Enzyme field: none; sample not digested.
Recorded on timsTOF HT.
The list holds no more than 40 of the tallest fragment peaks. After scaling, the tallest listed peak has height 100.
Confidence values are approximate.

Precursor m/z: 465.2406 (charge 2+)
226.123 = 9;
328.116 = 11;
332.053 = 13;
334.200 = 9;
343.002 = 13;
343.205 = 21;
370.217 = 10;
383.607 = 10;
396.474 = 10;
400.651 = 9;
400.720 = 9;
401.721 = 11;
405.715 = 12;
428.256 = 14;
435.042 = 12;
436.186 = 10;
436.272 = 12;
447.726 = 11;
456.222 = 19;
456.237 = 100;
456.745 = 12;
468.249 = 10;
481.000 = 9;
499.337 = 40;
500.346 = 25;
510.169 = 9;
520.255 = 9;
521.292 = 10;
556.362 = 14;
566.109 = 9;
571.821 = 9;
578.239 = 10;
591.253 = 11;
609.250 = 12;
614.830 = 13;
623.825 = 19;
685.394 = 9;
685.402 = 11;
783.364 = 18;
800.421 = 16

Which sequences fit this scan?
EDEGPVRK
Probability: 99%

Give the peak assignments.
334.20 y6-H2O++ | 343.21 y6++ | 400.72 y7++ | 456.24 prec-H2O++ | 499.34 y4 | 556.36 y5 | 609.25 b6-H2O | 685.40 y6 | 783.36 b7 | 800.42 y7

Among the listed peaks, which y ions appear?
y4, y5, y6 and y7.

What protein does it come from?
Parathymosin (Ptms, Q9D0J8), residues 72 to 79.

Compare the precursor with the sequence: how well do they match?
The m/z calculates to 465.2380, so the error is +5.6 ppm.